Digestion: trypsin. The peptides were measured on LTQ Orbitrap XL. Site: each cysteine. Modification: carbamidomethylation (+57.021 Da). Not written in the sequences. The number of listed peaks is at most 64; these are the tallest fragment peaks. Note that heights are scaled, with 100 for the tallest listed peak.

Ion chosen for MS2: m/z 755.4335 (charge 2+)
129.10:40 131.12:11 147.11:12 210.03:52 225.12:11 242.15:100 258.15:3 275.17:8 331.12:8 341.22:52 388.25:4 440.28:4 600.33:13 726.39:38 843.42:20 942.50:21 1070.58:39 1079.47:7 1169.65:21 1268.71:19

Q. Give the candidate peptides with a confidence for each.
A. LQVVKVENPDLQK - firm, 99%

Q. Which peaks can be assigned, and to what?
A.
y1-H2O 129.10
y1 147.11
b2-NH3 225.12
b2 242.15
y2-NH3 258.15
y2 275.17
b3 341.22
y3 388.25
b4 440.28
y5 600.33
y7 843.42
y9 1070.58
y10 1169.65
y11 1268.71

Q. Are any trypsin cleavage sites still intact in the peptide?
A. Yes; the enzyme missed 1, after K5.